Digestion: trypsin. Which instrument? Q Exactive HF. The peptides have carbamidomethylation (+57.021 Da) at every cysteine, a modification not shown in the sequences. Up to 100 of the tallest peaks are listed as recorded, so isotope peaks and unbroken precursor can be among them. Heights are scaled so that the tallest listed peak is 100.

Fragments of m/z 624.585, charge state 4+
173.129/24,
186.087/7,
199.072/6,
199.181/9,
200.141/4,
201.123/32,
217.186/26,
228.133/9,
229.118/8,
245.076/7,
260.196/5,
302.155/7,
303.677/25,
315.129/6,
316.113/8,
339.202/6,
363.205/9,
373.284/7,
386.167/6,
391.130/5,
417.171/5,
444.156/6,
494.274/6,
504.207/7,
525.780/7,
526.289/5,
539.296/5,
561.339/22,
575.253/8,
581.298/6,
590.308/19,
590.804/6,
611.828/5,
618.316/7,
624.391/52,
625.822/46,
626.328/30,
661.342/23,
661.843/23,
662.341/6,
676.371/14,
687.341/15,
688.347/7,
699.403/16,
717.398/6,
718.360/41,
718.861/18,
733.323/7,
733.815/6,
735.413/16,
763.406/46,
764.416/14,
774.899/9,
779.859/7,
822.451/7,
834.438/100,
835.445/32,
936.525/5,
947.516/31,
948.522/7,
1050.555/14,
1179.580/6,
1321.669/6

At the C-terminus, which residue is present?
Lysine, written K.

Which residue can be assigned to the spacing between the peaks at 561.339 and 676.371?
Measured gap 115.032 versus residue mass 115.027: a match to aspartate (D).

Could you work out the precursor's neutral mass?
2494.311 Da, i.e. (m/z − 1.00728) × 4.

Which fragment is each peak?
260.196 y2 | 373.284 y3 | 561.339 y5 | 676.371 y6 | 763.406 y7 | 834.438 y8 | 947.516 y9 | 494.274 b4 | 735.413 b6 | 822.451 b7 | 1050.555 b9 | 525.780 b9++ | 1179.580 b10 | 590.308 b10++ | 1321.669 b12 | 661.342 b12++ | 718.360 b13++ | 774.899 b14++ | 339.202 b3-H2O | 717.398 b6-H2O | 581.298 b10-H2O++ | 173.129 int(LS-CO) | 186.087 int(AN) | 200.141 int(NL-CO) | 201.123 int(LS) | 228.133 int(NL) | 229.118 int(LD) | 245.076 int(DE) | 302.155 int(GML) | 316.113 int(DEA) | 386.167 int(EAAN) | 391.130 int(SDGM) | 590.804 b10++ 13C | 661.843 b12++ 13C | 662.341 b12++ 13C2 | 718.861 b13++ 13C | 764.416 y7 13C | 835.445 y8 13C | 948.522 y9 13C

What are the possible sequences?
1) DKLHQLSLDEAANLLASDGMLIK | 99%